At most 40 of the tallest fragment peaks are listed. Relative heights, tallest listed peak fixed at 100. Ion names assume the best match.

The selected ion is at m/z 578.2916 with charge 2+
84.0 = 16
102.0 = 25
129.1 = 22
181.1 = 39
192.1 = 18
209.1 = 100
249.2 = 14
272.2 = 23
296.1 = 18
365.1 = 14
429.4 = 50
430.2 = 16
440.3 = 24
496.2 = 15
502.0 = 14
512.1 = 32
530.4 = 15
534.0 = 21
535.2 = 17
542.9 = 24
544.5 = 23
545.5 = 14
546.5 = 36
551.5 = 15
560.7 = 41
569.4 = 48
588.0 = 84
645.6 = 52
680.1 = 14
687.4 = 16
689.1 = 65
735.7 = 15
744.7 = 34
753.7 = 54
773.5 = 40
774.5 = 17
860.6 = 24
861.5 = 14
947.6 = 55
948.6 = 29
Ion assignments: 773.5 = y8; 860.6 = y9 +S; 947.6 = y10 +S; 542.9 = y11++ +H; 209.1 = b2 +AH; 296.1 = b3 +S; 129.1 = y1-H2O; 534.0 = y11-H2O++; 365.1 = b4-H2O; 181.1 = a2; 569.4 = precursor-H2O++; 774.5 = y8 iso1; 861.5 = y9 iso1; 948.6 = y10 iso1
First choice: AHSSPGSIGQSK
Assignment confidence: high, 90%
Modifications: none; Calculated mass: 1154.5680 Da; Cleavages seen: 4 of 11; Protein match: Large ribosomal subunit protein uL3m (TGME49_230050, A0A125YKW9); Protein positions: 395-406; Organism: Toxoplasma gondii; Measured neutral mass: 1154.569 Da; Stretches of unproven order: P5-K12

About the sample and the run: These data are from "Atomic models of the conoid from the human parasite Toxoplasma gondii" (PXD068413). This sample is of Toxoplasma gondii origin. Isolated conoid preparation run on 12% Bis-Tris SDS-PAGE, lanes cut into three sections and pooled, in-gel trypsin digestion; 2 h gradient on C18 CSH nanocolumn, Orbitrap Eclipse OT-IT-HCD. Digestion enzyme: trypsin. Measurements were performed with Orbitrap Eclipse as the instrument. The fragment scans are low resolution (about ±0.5 m/z).